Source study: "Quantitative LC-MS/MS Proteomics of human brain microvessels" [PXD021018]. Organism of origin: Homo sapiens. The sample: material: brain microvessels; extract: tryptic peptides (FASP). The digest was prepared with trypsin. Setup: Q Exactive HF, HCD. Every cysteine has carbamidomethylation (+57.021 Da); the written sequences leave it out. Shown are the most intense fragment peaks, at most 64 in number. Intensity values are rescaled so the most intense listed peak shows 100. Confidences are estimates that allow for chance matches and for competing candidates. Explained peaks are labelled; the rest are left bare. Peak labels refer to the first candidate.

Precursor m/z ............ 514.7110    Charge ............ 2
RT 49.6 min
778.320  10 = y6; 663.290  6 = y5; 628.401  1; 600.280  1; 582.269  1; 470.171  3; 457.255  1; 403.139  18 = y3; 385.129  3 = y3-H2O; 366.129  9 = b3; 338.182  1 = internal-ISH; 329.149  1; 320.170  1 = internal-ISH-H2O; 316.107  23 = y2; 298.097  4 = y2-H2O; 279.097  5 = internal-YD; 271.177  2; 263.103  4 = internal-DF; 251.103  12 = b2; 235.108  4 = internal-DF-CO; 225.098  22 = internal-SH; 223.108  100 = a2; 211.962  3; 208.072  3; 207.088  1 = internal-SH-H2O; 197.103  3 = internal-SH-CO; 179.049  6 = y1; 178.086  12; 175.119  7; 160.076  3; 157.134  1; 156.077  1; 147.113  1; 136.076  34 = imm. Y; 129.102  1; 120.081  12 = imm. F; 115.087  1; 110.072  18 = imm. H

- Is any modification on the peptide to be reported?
  None.

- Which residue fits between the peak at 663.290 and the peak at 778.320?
  Measured gap 115.030 versus residue mass 115.027: a match to aspartate (D).

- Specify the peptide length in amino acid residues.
  The peptide has 8 residues.

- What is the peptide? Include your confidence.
  SYDFISHC (98%)

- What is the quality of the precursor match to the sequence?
  The m/z calculates to 514.7107, so the error is +0.5 ppm.

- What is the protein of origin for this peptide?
  Laminin subunit alpha-5 (LAMA5, O15230), residues 1397 to 1404.

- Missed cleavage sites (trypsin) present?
  Zero missed sites.

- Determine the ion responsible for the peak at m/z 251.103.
  Identity of m/z 251.103: b2 - the first 2 residues (SY), charge 1+.